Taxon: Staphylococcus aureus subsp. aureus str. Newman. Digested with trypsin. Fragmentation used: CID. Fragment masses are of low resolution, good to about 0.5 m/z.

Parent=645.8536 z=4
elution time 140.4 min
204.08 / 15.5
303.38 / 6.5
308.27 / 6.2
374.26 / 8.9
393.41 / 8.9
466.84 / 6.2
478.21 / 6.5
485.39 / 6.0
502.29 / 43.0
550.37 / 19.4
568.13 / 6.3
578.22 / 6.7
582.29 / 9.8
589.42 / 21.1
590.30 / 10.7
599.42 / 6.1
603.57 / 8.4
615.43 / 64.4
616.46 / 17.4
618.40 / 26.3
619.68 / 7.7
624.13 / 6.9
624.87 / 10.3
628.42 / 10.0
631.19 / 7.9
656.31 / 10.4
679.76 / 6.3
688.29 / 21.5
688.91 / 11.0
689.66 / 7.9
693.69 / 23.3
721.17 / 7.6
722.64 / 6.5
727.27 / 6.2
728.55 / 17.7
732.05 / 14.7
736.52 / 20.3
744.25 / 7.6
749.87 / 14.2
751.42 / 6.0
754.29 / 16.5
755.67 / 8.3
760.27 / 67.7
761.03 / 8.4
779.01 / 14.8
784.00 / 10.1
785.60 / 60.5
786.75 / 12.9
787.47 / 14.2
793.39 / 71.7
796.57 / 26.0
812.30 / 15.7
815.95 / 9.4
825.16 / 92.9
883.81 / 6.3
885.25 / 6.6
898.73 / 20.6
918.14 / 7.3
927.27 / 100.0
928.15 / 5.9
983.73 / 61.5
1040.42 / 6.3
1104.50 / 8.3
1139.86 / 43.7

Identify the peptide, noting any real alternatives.
VKVDVKDYDTLVSEGFGLLQAVGK
P(correct): 99%

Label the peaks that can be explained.
204.08: y2; 303.38: y3; 374.26: y4; 502.29: y5; 615.43: y6; 308.27: y6^2+; 728.55: y7; 785.60: y8; 466.84: y9^2+; 603.57: y12^2+; 582.29: b10^2+; 732.05: b13^2+; 796.57: b14^2+; 825.16: b15^2+; 550.37: b15^3+; 898.73: b16^2+; 927.27: b17^2+; 618.40: b17^3+; 983.73: b18^2+; 656.31: b18^3+; 1104.50: b20^2+; 736.52: b20^3+; 1139.86: b21^2+; 793.39: b22^3+; 812.30: b23^3+; 485.39: y5-17; 815.95: b15-18^2+; 918.14: b17-18^2+; 760.27: y15^2+ or b21^3+; 616.46: y6 iso1; 786.75: y8 iso1

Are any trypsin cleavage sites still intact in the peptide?
2, C-terminal to K2 and K6.

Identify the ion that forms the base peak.
The m/z 927.27 peak is b17^2+, meaning the first 17 residues (VKVDVKDYDTLVSEGFG), charge 2+.

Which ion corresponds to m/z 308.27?
m/z 308.27: y6^2+, the last 6 residues (LQAVGK), charge 2+.